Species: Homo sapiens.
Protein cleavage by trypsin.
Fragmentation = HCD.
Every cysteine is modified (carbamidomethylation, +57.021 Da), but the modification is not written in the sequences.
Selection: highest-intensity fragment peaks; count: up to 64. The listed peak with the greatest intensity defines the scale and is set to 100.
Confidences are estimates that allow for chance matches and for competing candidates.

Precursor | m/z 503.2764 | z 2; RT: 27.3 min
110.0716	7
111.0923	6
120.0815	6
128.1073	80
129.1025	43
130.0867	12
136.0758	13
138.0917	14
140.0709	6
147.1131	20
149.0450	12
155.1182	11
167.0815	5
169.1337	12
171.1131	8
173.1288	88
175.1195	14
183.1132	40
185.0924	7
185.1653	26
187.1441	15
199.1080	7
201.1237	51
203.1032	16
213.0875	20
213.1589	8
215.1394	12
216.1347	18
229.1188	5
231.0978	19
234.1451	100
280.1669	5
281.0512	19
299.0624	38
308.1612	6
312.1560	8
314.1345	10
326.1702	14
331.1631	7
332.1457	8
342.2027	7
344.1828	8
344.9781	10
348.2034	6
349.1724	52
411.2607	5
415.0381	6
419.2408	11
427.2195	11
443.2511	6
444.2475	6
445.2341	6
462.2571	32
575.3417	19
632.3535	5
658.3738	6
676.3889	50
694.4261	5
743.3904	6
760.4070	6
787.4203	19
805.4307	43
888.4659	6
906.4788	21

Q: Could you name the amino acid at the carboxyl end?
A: Residue: lysine (K).

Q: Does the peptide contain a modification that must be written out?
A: Yes, the following: deamidation on Q3.

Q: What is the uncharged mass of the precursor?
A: The m/z less the proton mass (1.00728), all multiplied by 2, is 1004.538 Da.

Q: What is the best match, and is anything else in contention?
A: VTQ[+0.9840]TLIDSK
Estimated confidence: very high

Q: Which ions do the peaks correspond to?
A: 234.1451 -> y2+, 173.1288 -> a2+, 349.1724 -> y3+, 201.1237 -> b2+, 676.3889 -> y6+, 129.1025 -> y1-H2O+, 805.4307 -> y7+, 183.1132 -> b2-H2O+, 462.2571 -> y4+, 906.4788 -> y8+, 147.1131 -> y1+, 213.0875 -> int TQ[+0.9840]-H2O, 231.0978 -> int TQ[+0.9840], 575.3417 -> y5+, 787.4203 -> y7-H2O+, 216.1347 -> y2-H2O+, 203.1032 -> int TQ[+0.9840]-CO, 187.1441 -> int TL-CO, 326.1702 -> int Q[+0.9840]TL-H2O, 130.0867 -> y1-NH3+, 215.1394 -> int TL, 332.1457 -> y3-NH3+, 344.1828 -> int Q[+0.9840]TL, 312.1560 -> b3-H2O+, 331.1631 -> y3-H2O+, 342.2027 -> int LID, 658.3738 -> y6-H2O+, 443.2511 -> int TLID, 888.4659 -> y8-H2O+, 444.2475 -> y4-H2O+, 445.2341 -> y4-NH3+, 229.1188 -> int ID

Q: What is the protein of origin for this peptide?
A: Tigger transposable element-derived protein 6 (TIGD6, Q17RP2), residues 505 to 513.

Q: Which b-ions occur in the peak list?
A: b2.